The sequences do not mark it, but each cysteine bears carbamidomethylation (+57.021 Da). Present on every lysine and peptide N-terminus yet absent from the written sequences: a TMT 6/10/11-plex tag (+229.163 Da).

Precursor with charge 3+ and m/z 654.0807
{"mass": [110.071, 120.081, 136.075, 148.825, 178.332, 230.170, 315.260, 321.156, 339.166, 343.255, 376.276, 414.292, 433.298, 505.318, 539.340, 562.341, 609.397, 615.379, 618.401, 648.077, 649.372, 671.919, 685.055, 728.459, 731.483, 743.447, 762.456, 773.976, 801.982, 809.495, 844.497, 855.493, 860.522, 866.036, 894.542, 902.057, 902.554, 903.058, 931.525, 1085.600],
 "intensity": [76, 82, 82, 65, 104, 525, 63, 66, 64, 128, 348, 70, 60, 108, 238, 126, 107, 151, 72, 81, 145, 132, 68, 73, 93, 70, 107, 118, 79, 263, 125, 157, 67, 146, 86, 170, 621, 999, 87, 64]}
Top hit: IASLEKELLEK, 99%
Chemical formula: C81[13C]12H161N16[15N]3O25; Calculated mass: 1959.2225 Da; Precursor error: -1.1 ppm; Intensity explained: 39%; Cleavages seen: 8 of 10; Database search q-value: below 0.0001; Protein: U3 small nucleolar ribonucleoprotein protein MPP10 (MPHOSPH10, O00566)
Explained peaks: {"376.276": "y1", "505.318": "y2", "618.401": "y3", "731.483": "y4", "860.522": "y5", "609.397": "y6^2+", "773.976": "y9^2+", "809.495": "y10^2+", "343.255": "b1", "414.292": "b2", "743.447": "b5", "615.379": "b7^2+", "671.919": "b8^2+", "728.459": "b9^2+", "315.260": "a1", "648.077": "parent-18^3+", "230.170": "tag ion"}

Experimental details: Biological source: Homo sapiens. Sample details: material: cultured cells. The proteins were cleaved with trypsin. The peptide ions were fragmented by HCD; the mass spectrometer was Orbitrap Fusion Lumos.